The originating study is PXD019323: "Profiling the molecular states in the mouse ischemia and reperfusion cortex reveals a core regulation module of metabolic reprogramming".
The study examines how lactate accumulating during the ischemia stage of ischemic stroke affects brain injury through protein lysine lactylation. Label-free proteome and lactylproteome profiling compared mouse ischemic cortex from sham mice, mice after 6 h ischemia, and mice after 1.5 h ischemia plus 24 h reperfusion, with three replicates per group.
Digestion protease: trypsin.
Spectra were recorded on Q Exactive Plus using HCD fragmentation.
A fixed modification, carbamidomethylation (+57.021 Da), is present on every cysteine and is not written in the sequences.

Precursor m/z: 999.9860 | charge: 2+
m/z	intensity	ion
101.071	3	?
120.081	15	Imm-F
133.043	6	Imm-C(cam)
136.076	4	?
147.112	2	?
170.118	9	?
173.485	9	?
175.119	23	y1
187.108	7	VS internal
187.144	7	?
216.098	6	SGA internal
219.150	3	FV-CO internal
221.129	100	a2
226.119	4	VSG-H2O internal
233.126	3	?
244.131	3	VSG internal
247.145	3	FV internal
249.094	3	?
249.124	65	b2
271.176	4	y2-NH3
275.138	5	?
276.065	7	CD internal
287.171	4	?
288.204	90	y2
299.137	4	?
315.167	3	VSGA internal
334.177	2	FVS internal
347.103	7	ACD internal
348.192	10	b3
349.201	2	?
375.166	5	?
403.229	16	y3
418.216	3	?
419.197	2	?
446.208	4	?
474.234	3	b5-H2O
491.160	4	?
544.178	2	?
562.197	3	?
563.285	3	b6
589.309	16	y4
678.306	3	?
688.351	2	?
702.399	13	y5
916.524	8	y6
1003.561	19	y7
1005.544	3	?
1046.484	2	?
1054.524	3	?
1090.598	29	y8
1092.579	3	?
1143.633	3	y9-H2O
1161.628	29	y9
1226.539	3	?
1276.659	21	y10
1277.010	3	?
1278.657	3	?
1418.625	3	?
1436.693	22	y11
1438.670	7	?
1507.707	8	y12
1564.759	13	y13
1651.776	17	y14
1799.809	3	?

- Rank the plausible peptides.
  TFVSGACDASSK[+86.0368]LWDIR (0.90)

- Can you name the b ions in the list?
  b2, b3 and b6.

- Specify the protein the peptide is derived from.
  Guanine nucleotide-binding protein subunit beta-4 (Gnb4, P29387), residues 198 to 214.

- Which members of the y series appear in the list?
  y1, y2, y3, y4, y5, y6, y7, y8, y9, y10, y11, y12, y13 and y14.

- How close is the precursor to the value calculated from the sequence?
  That is an error of +2.9 ppm, since the calculated m/z is 999.9831.